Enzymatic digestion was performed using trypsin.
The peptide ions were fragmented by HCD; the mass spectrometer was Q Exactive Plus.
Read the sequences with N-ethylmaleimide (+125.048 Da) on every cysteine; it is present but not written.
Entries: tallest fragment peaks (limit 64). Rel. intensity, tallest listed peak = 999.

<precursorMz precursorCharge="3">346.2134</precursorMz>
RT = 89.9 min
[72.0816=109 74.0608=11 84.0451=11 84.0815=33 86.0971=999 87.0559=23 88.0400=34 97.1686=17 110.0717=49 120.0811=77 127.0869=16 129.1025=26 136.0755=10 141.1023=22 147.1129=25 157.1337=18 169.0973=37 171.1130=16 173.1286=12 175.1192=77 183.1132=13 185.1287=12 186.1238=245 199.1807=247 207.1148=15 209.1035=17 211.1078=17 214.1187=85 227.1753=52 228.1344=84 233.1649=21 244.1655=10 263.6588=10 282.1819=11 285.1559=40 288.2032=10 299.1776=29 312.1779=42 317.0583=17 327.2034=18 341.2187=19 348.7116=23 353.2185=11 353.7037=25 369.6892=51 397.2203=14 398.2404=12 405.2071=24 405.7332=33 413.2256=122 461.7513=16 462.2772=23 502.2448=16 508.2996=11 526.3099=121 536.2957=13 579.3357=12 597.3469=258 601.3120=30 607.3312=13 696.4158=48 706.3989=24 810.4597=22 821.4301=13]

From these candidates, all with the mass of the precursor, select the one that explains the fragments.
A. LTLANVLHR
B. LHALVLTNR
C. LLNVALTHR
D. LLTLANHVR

It's C: LLNVALTHR.

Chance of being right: 0.99
Fragment assignments: 72.0816: Imm-V, 74.0608: Imm-T, 86.0971: Imm-L/I, 87.0559: Imm-N, 110.0717: Imm-H, 157.1337: int AL-CO, 171.1130: int VA, 175.1192: y1, 185.1287: int AL, 186.1238: int NV-CO, 199.1807: a2, 207.1148: y3^2+, 214.1187: int NV, 227.1753: b2, 228.1344: int LN, 263.6588: y4^2+, 285.1559: int NVA, 299.1776: y5^2+, 312.1779: y2, 327.2034: int LNV, 341.2187: b3, 348.7116: y6^2+, 397.2203: y7-NH3^2+, 398.2404: int LNVA, 405.7332: y7^2+, 413.2256: y3, 462.2772: y8^2+, 508.2996: y4-H2O, 526.3099: y4, 579.3357: y5-H2O, 597.3469: y5, 696.4158: y6, 810.4597: y7